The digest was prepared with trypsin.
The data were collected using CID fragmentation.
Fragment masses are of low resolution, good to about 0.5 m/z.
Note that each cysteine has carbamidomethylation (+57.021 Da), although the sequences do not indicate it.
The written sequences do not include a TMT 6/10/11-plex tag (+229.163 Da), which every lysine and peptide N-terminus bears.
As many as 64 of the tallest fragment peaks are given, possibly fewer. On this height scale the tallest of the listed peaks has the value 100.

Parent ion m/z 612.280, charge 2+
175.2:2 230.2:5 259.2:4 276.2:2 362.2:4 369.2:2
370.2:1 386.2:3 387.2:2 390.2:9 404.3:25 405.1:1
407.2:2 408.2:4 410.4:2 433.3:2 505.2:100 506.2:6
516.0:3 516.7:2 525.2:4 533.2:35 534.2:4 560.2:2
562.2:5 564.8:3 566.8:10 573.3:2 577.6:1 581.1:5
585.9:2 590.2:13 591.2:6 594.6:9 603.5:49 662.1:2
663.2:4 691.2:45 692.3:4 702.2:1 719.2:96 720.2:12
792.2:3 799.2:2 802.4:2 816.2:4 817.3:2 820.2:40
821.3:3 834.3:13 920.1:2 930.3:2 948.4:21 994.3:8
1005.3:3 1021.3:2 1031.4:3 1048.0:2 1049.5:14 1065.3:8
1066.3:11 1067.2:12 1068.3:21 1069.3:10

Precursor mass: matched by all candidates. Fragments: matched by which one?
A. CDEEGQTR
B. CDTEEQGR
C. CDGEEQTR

C, namely CDGEEQTR. In terms of matched b and y ions, the counts are 11 for A, 6 for B and 14 for C.

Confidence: almost certain, 99%
Peak annotations:
b2: 505.2
y6: 719.2
parent-H2O^2+: 603.5
b4: 691.2
b5: 820.2
y4: 533.2
y3: 404.3
b6: 948.4
b7: 1049.5
y7: 834.3
y6 isotope: 720.2
b1: 390.2
b2 isotope: 506.2
b3: 562.2
b4 isotope: 692.3
y2-NH3: 259.2
a1: 362.2
a4: 663.2
y7-H2O: 816.2
a5: 792.2
b7-H2O: 1031.4
y3-H2O: 386.2
b5 isotope: 821.3
b6-H2O: 930.3
y1: 175.2
y3 isotope: 405.1